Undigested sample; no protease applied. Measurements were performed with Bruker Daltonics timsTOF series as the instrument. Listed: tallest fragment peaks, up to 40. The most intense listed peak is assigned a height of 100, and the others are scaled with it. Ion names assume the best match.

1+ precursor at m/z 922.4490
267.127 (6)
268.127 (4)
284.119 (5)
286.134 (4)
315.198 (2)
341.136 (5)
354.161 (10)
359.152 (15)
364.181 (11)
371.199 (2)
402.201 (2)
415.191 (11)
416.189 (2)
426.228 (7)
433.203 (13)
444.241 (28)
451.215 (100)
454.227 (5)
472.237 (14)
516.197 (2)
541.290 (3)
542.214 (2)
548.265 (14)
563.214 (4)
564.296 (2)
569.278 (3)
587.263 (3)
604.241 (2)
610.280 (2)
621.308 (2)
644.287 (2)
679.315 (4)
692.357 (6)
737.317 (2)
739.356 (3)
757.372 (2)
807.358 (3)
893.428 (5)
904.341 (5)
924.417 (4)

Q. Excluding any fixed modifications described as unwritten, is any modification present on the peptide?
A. No, none.

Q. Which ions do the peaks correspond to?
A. [(451.215, "y4"), (444.241, "a5"), (359.152, "b4"), (472.237, "b5"), (433.203, "y4-H2O"), (354.161, "y3"), (267.127, "y2"), (692.357, "y7"), (454.227, "b5-H2O"), (341.136, "b4-H2O"), (286.134, "internal-PST"), (268.127, "internal-PST-H2O"), (569.278, "b6"), (739.356, "b8-H2O"), (541.290, "a6"), (564.296, "y5"), (757.372, "b8"), (621.308, "y6")]

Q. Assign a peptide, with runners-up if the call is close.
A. ETAGIPSTF
Certainty: 99%

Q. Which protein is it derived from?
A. Zinc finger protein 292 (ZNF292, O60281), residues 1495 to 1503.

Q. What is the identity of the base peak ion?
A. The peak at m/z 451.215 is y4: the last 4 residues (PSTF), charge 1+.

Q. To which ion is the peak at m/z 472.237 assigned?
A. m/z 472.237 represents b5, namely the first 5 residues (ETAGI), charge 1+.